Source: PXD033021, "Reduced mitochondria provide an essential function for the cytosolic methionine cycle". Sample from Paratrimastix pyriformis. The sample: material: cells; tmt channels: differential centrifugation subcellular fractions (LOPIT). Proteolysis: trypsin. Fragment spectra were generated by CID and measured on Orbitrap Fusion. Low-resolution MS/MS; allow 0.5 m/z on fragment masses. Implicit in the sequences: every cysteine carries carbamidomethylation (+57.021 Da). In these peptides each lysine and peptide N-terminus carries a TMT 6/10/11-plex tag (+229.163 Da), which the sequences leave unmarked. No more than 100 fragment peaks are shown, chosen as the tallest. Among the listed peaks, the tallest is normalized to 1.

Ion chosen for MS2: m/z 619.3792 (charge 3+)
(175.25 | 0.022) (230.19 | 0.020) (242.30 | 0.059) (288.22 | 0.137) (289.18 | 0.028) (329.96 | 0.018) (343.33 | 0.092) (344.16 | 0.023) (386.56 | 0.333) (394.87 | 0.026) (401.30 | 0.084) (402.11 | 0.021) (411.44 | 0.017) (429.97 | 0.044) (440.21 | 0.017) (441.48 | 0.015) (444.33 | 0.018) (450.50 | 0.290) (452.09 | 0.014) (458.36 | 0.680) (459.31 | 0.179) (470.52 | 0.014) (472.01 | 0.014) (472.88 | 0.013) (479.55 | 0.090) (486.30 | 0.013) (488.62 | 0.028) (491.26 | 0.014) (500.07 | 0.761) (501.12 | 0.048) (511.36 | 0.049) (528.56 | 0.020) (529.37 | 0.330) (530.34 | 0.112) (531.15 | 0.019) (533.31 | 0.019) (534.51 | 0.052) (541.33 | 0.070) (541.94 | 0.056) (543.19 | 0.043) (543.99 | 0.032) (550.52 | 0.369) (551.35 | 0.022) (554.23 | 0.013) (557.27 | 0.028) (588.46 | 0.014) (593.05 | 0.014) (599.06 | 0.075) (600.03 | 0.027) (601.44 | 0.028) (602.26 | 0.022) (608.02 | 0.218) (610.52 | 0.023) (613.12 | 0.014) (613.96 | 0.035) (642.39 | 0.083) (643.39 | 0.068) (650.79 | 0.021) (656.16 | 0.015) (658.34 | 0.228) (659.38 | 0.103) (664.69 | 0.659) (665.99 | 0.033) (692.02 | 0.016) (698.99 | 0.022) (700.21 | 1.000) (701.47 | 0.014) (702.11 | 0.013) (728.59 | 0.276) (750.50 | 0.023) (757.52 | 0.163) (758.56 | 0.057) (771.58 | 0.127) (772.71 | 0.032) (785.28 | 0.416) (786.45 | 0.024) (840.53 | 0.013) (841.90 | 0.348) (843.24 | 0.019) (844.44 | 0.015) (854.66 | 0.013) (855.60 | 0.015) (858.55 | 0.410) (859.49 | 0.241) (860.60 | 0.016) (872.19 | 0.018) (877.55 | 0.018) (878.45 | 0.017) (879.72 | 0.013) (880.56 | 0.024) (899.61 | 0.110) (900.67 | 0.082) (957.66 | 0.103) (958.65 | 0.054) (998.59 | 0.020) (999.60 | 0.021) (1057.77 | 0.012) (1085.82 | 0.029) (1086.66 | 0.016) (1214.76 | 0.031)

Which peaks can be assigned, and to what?
175.25 y1, 288.22 y2, 401.30 y3, 458.36 y4, 529.37 y5, 642.39 y6, 858.55 y8, 429.97 y8(2+), 957.66 y9, 479.55 y9(2+), 1085.82 y10, 343.33 b1, 658.34 b4, 771.58 b5, 386.56 b5(2+), 899.61 b6, 450.50 b6(2+), 998.59 b7, 500.07 b7(2+), 550.52 b8(2+), 1214.76 b9, 608.02 b9(2+), 664.69 b10(2+), 700.21 b11(2+), 728.59 b12(2+), 785.28 b13(2+), 841.90 b14(2+), 599.06 b9-H2O(2+), 757.52 y7 or y14(2+), 402.11 y3 M+1, 459.31 y4 M+1, 530.34 y5 M+1, 659.38 b4 M+1, 772.71 b5 M+1, 859.49 y8 M+1, 958.65 y9 M+1, 1086.66 y10 M+1

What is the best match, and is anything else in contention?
{"IPAFLQVTDIAGLIR": "99%"}

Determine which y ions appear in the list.
y1, y2, y3, y4, y5, y6, y8, y9 and y10.

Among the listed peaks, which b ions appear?
b1, b4, b5, b6, b7, b8, b9, b10, b11, b12, b13 and b14.

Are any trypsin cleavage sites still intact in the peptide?
Count: 0.